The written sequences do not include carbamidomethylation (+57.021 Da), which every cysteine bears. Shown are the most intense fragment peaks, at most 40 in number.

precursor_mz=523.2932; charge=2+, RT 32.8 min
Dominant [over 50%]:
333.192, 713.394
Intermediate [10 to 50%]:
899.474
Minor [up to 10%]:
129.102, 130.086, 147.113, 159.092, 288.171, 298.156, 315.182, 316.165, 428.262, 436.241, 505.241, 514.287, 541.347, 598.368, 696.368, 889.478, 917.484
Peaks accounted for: y1 at 147.113; y2 at 333.192; y4 at 505.241; y8 at 889.478; b4 at 428.262; b5 at 541.347; b6 at 598.368; b7 at 713.394; b8 at 899.474; y1-H2O at 129.102; y1-NH3 at 130.086; y2-H2O at 315.182; y2-NH3 at 316.165; y8-H2O++ at 436.241; b7-NH3 at 696.368; precursor-H2O++ at 514.287; Imm-W at 159.092
Peptide matches:
1. RGITIGDWK	99%
Calculated monoisotopic mass: 1044.5716 Da
Explained intensity: 98%
Bond coverage: 6 of 8
Observed mass: 1044.572 Da
Residues the ladder does not order: G2-T4

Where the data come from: Recorded for this sample: run type: standard. Fragmentation used: HCD. Origin: chemical peptide synthesis.